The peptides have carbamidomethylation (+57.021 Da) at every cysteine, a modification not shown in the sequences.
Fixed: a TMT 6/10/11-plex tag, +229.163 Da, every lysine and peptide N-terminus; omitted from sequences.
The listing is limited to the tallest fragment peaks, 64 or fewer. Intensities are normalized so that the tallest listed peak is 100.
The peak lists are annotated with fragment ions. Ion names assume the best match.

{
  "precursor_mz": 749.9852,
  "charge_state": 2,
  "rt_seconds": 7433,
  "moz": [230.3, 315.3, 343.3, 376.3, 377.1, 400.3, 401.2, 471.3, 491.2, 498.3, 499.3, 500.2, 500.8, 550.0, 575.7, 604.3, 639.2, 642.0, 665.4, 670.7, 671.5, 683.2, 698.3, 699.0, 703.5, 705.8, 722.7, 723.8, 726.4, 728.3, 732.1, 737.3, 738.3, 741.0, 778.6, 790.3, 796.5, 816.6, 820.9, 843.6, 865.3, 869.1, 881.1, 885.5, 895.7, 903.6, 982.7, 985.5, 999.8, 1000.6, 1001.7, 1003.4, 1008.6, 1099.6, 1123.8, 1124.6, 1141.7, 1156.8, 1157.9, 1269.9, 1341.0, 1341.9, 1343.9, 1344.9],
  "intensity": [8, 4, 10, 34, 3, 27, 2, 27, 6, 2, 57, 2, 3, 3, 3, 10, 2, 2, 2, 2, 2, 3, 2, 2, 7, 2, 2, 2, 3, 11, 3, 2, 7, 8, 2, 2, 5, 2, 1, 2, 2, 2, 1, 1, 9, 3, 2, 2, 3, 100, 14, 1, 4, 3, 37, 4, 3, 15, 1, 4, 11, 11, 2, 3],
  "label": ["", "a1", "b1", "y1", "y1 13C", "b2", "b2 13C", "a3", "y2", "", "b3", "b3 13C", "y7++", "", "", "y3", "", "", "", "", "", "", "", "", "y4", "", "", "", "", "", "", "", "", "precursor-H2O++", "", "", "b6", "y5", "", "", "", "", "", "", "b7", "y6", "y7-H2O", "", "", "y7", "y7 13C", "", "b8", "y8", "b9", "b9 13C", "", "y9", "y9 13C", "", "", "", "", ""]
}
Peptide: LGVPSLVIDK
Probability correct: 0.99
Modifications: only the fixed ones
Formula: C64[13C]8H125N13[15N]2O18
Calculated monoisotopic mass: 1497.9536 Da
Error: +1.5 ppm
Share of listed intensity explained: 78%
Bonds covered: 9 of 9
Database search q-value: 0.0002
Protein: DUF590 family protein (PAPYR_6385, A0ABQ8UHW4)
Protein positions: 561-570
Neutral mass: 1497.956 Da

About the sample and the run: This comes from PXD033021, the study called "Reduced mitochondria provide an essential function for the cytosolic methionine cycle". Origin (species): Paratrimastix pyriformis. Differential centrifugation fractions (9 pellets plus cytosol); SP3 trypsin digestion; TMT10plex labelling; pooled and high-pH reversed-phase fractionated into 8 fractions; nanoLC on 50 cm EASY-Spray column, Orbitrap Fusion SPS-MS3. Sample details: material: cells; tmt channels: differential centrifugation subcellular fractions (LOPIT). Protease used: trypsin. Fragment spectra were generated by CID and measured on Orbitrap Fusion. Low-resolution MS/MS; allow 0.5 m/z on fragment masses.